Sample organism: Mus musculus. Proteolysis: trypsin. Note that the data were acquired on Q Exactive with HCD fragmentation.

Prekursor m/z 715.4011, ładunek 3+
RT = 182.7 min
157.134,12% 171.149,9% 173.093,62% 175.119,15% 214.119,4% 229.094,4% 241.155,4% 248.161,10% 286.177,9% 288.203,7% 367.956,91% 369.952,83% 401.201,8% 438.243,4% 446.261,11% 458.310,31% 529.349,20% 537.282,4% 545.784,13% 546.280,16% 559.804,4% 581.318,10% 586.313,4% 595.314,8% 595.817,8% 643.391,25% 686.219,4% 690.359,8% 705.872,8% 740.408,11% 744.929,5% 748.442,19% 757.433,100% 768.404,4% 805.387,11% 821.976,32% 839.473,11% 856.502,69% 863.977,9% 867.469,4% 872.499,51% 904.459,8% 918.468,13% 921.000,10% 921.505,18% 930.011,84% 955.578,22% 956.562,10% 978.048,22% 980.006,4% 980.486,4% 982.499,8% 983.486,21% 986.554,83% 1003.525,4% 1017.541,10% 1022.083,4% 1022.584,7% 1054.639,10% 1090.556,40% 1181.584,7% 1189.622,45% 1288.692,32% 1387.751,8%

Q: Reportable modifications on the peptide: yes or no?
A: None.

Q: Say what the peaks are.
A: {"y_1": 175.119, "y_2": 288.203, "y_4": 458.310, "y_5": 529.349, "y_6": 643.391, "y_7": 757.433, "y_8": 856.502, "y_9": 955.578, "y_10": 1054.639, "y_14^2": 748.442, "y_15^2": 821.976, "y_16^2": 872.499, "y_17^2": 930.011, "y_18^2": 986.554, "y_19^2": 1022.083, "b_2": 173.093, "b_3": 286.177, "b_4": 401.201, "b_10": 1090.556, "b_10^2": 545.784, "b_11": 1189.622, "b_11^2": 595.314, "b_12": 1288.692, "b_13": 1387.751, "y_7-17": 740.408, "y_8-17": 839.473, "y_17-18^2": 921.000, "y_17-17^2": 921.505, "y_18-17^2": 978.048, "b_11-18^2": 586.313, "internal-VN": 214.119, "internal-NN": 229.094, "b_11^2 13C": 595.817, "y_19^2 13C": 1022.584}

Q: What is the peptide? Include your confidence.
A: TALDTFGRIDVVVNNAGILR (0.99)